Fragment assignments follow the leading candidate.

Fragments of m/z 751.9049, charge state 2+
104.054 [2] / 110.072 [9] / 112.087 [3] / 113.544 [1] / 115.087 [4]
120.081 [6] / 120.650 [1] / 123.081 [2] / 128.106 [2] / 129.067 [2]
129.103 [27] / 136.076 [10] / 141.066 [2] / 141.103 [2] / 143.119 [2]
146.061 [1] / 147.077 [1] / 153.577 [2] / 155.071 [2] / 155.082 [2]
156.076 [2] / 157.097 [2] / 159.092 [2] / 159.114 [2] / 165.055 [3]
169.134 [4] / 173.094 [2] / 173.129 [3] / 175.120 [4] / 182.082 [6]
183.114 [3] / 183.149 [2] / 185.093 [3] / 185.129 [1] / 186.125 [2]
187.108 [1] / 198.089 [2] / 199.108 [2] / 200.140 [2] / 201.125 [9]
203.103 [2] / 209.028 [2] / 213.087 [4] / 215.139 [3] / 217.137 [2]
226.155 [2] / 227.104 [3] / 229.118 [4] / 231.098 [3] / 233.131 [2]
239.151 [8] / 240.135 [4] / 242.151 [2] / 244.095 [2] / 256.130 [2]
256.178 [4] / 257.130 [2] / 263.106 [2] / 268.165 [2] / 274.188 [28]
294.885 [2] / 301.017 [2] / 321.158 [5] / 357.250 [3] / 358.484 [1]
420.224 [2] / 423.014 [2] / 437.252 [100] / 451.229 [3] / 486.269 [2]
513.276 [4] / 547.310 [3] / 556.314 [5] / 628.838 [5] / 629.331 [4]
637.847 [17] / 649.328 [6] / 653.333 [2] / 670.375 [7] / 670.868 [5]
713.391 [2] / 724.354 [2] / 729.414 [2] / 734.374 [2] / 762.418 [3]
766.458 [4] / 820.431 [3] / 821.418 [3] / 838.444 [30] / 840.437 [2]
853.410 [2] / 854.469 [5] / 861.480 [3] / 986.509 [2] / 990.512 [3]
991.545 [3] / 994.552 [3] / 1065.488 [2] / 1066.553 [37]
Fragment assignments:
182.082  y1
437.252  y3
649.328  y5
762.418  y6
861.480  y7
990.512  y8
637.847  y10²⁺
229.118  b2
513.276  b4
854.469  b7
1066.553  b9
321.158  y2-NH3
420.224  y3-NH3
628.838  y10-H2O²⁺
629.331  y10-NH3²⁺
724.354  b6-NH3
201.125  a2
185.093  internal-PD-CO
213.087  internal-PD
244.095  internal-DQ
256.178  internal-VR
112.087  imm(R-NH3)
136.076  imm(Y)
Suggested sequence: LDQREVLPDVRY, very high, 99%
Modifications: none; Elemental formula: C66H107N19O21; Theoretical neutral mass: 1501.7889 Da; Explained intensity: 47%; Protein: Small ribosomal subunit protein uS7 (rpsG, A0A0K2G9L3); Protein's organism: Nitrospira moscoviensis; Order not fixed by the main ion series: L1-D2, Q3-R4, P8-D9, V10-R11

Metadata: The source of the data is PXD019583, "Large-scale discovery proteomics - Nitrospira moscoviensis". The sample was taken from Nitrospira moscoviensis. Sample conditions: strain: M-1; genome: NZ_CP011801.1; material: cells; medium: NOB mineral salts medium with nitrite; setting: membrane bioreactor, steady state; extract: membrane protein fraction (DDM solubilised). Protein digestion was performed with chymotrypsin. The mass spectrometer used for acquisition was Q Exactive.